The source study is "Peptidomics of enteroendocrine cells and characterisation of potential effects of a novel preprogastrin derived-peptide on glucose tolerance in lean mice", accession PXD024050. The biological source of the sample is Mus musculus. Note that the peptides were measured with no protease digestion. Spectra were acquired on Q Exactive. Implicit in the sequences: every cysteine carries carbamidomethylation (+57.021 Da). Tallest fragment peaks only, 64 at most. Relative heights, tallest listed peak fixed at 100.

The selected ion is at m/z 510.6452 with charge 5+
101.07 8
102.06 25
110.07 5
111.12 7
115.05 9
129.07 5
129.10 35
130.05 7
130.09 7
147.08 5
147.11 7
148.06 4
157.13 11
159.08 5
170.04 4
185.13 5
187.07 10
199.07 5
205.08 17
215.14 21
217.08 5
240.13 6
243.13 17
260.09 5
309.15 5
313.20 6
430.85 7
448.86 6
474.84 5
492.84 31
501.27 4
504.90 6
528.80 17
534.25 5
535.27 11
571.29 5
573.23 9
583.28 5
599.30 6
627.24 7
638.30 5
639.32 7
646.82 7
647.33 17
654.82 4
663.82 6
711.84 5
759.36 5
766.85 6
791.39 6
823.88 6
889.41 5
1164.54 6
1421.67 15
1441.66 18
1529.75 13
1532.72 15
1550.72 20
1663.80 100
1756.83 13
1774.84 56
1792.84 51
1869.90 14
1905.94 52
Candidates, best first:
1. GGQSNEALELEEKESSDEERGKK, strong
Theoretical neutral mass: 2548.1889 Da
Precursor error: +0.3 ppm
Protein: Small integral membrane protein 24 (Smim24, Q0VG18)
Residues whose order the peaks leave open: Q3-E6, E14-K22
Peak identities: 101.07: Q immonium, 102.06: E immonium, 115.05: b2, 129.10: y1-H2O, 130.09: y1-NH3, 147.11: y1, 157.13: int AL-CO, 185.13: int AL, 199.07: int ES-H2O, 215.14: int LE-CO, 217.08: int ES, 243.13: int LE, 573.23: b6, 627.24: b7-NH3, 638.30: y11-NH3++, 646.82: y11++, 766.85: y13-H2O++, 823.88: y14-NH3++, 1164.54: y10, 1421.67: y12, 1532.72: y13-H2O, 1550.72: y13, 1663.80: y14, 1774.84: y15-H2O, 1792.84: y15, 1905.94: y16